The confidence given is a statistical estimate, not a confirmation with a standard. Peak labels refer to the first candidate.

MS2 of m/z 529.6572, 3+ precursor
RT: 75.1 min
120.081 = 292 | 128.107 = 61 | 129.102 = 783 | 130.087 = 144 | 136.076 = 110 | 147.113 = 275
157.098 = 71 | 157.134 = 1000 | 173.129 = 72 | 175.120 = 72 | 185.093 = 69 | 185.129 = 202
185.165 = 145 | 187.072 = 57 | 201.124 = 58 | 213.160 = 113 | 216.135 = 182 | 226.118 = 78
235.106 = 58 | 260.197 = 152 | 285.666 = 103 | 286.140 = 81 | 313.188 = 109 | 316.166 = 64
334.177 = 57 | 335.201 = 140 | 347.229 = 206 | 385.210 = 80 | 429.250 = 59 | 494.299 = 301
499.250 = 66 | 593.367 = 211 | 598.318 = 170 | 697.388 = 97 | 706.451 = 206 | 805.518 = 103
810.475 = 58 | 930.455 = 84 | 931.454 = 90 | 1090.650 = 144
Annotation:
m/z 120.081: imm(F)
m/z 129.102: y1-H2O
m/z 130.087: y1-NH3
m/z 147.113: y1
m/z 157.098: PS-CO internal
m/z 157.134: a2
m/z 173.129: SL-CO internal
m/z 185.093: PS internal
m/z 185.129: b2
m/z 185.165: VL-CO internal
m/z 187.072: GE internal
m/z 201.124: SL internal
m/z 213.160: VL internal
m/z 216.135: SK internal
m/z 235.106: FS internal
m/z 260.197: y2
m/z 286.140: GEV internal
m/z 313.188: PSK internal
m/z 316.166: VFS-H2O internal
m/z 334.177: VFS internal
m/z 347.229: y3
m/z 385.210: GEVV internal
m/z 494.299: y4
m/z 499.250: PSKGE internal
m/z 593.367: y5
m/z 598.318: PSKGEV internal
m/z 706.451: y6
m/z 805.518: y7
m/z 1090.650: y10
Top hit: ALPSKGEVVLVFSLK
Confidence in the match: near certain
Runners-up: none close
Chemical formula: C75H127N17O20
Calculated mass: 1585.9443 Da
Precursor mass error: +3.4 ppm
Share of listed intensity explained: 85%
Backbone bonds with an ion: 9 of 14
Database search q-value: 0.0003
Protein: Lipoprotein (TDE_0325, Q73QW8)
Neutral mass: 1585.950 Da

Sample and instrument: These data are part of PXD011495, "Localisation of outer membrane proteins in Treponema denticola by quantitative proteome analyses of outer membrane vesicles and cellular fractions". Taxonomy: Treponema denticola ATCC 35405. Experimental condition: strain: ATCC 35405. The proteins had been digested by trypsin. These are HCD spectra acquired on Q Exactive.